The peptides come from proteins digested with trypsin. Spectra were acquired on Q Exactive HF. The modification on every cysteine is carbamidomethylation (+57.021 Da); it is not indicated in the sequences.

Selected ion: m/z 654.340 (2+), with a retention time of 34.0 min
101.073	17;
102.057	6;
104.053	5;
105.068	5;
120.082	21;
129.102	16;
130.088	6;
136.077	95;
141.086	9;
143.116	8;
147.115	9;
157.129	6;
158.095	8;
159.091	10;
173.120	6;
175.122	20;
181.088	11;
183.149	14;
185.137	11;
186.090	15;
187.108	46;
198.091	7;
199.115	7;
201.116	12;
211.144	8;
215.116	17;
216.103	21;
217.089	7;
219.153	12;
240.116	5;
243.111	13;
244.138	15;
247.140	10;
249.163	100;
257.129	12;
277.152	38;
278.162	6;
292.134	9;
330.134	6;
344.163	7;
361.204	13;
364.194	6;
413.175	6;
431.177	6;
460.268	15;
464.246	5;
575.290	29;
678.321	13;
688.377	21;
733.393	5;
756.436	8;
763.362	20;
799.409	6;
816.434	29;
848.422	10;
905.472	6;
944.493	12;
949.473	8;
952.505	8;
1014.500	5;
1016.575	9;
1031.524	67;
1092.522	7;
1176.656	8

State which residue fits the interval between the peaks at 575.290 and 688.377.
The two peaks differ by 113.087; this matches leucine or isoleucine (L/I), residue mass 113.084.

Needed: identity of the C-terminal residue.
R (arginine).

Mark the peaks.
{"y1 +R": 175.122, "y2 +W": 361.204, "y3 +V": 460.268, "y4 +D": 575.290, "y5 +I": 688.377, "y6 +Q": 816.434, "y7 +Q": 944.493, "y8 +S": 1031.524, "b2 +YL": 277.152, "b6": 733.393, "b7 +D": 848.422, "y1-NH3": 158.095, "y6-NH3": 799.409, "y7-NH3++": 464.246, "y8-NH3": 1014.500, "a2": 249.163, "immonium Y": 136.077, "immonium W": 159.091}

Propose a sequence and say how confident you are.
* YLSQQIDVWR | 0.99

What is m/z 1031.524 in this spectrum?
Assignment for m/z 1031.524: y8, i.e. the last 8 residues (SQQIDVWR), charge 1+.

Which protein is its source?
HTH-type transcriptional regulator YjdC (yjdC, P0ACU7), residues 55 to 64.